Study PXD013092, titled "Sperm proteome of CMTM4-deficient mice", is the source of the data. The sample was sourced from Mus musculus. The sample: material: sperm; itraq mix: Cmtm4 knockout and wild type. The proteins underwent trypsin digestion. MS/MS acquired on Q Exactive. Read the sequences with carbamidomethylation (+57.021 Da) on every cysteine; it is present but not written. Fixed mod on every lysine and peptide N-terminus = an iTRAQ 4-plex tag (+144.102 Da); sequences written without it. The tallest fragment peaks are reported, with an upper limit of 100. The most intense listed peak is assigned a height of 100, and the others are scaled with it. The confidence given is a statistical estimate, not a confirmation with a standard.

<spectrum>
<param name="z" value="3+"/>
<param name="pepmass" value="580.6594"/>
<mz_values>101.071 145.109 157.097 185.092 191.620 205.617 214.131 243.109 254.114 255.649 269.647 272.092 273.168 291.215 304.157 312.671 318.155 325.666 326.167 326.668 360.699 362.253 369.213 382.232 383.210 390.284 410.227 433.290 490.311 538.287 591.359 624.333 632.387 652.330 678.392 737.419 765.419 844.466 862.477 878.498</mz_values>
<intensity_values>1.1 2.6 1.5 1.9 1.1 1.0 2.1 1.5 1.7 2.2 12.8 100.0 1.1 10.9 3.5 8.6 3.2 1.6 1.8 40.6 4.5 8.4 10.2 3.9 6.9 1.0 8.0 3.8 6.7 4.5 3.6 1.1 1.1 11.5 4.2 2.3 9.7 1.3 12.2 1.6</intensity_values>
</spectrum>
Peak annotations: [(101.071, "Imm-Q"), (145.109, "tag ion"), (157.097, "internal PS-CO"), (185.092, "internal PS"), (205.617, "b(3)++"), (243.109, "internal QN"), (269.647, "b(4)++"), (273.168, "b(2)+"), (291.215, "y(1)+"), (318.155, "b(5)-NH3++"), (326.668, "b(5)++"), (362.253, "y(2)+"), (382.232, "a(3)+"), (383.210, "b(6)++"), (410.227, "b(3)+"), (433.290, "y(3)+"), (490.311, "y(4)+"), (538.287, "b(4)+"), (591.359, "y(5)+"), (624.333, "a(5)+"), (652.330, "b(5)+"), (678.392, "y(6)+"), (737.419, "a(6)+"), (765.419, "b(6)+"), (844.466, "y(8)-H2O+"), (862.477, "y(8)+"), (878.498, "b(7)+")]
Candidate peptides:
  GAHQNIIPSSTGAAK	0.99
Molecular formula: C69[13C]6H126N22[15N]2O23
Theoretical neutral mass: 1738.9570 Da
Error: -0.3 ppm
From protein: Glyceraldehyde-3-phosphate dehydrogenase, testis-specific (Gapdhs, Q64467)
Protein positions: 305-319
Measured neutral mass: 1738.956 Da